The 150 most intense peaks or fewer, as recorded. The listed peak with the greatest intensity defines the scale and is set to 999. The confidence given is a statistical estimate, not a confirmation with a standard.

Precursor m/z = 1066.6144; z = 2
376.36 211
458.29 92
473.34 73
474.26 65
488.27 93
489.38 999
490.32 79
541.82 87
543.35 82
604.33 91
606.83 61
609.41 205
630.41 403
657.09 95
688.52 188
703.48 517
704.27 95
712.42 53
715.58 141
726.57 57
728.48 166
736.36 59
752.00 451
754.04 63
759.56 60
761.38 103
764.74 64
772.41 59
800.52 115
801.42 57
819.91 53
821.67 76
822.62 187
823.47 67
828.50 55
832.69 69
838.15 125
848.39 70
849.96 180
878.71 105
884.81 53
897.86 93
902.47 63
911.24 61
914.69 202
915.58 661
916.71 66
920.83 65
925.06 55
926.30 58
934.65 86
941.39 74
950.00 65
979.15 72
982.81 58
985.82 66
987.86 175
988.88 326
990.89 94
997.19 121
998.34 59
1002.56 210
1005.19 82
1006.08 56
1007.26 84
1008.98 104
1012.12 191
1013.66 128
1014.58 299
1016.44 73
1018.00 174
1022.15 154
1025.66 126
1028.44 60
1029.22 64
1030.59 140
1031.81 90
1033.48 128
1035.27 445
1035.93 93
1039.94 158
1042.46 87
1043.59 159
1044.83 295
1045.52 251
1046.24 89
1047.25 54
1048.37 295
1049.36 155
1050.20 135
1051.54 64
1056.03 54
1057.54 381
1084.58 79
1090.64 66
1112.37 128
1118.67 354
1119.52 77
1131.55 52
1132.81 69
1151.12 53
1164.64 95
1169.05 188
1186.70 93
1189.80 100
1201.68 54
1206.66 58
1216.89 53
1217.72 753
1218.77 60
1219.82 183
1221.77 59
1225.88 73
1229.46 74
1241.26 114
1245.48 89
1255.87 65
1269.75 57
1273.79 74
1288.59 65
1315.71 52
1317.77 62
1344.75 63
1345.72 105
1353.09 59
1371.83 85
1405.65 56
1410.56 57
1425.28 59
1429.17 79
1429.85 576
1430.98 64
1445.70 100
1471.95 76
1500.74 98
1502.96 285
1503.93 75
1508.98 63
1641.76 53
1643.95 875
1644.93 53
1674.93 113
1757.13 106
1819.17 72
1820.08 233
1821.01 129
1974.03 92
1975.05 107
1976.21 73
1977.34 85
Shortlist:
1) (+229.16)-VEGDMK(+229.16)VPDVDIK(+229.16)	99%
Modifications: a TMT 6/10/11-plex tag on the N-terminus, a TMT 6/10/11-plex tag on K6 and a TMT 6/10/11-plex tag on K13 | Elemental formula: C86[13C]12H165N18[15N]3O28S | Precursor mass error: -1.2 ppm | Intensity explained: 42% | Bond coverage: 9 of 12 | Species: Homo sapiens | Observed mass: 2131.214 Da | Order taken from the database: V1-E2, G3-D4, P8-D9
Interpreted peaks:
376.36  y1
458.29  b2
489.38  y2
490.32  y2 iso1
604.33  y3
609.41  b7(2+)
630.41  b4
703.48  y4
715.58  b9(2+)
752.00  y9(2+)
761.38  b5
800.52  y5-18 or y10-18(2+)
822.62  b11(2+)
838.15  y11(2+)
915.58  y6
916.71  y6 iso1
1014.58  y7
1057.54  prec-18(2+)
1090.64  a6
1118.67  b6
1119.52  b6 iso1
1217.72  b7
1218.77  b7 iso1
1371.83  y8
1429.85  b9
1430.98  b9 iso1
1502.96  y9
1503.93  y9 iso1
1643.95  b11
1644.93  b11 iso1
1674.93  y11
1757.13  b12

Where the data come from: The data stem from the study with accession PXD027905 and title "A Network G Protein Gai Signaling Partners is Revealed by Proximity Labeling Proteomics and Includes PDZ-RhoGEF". The sample was obtained from Homo sapiens. The peptides come from proteins digested with trypsin. Measured on Orbitrap Fusion (CID). Fragment masses are of low resolution, good to about 0.5 m/z.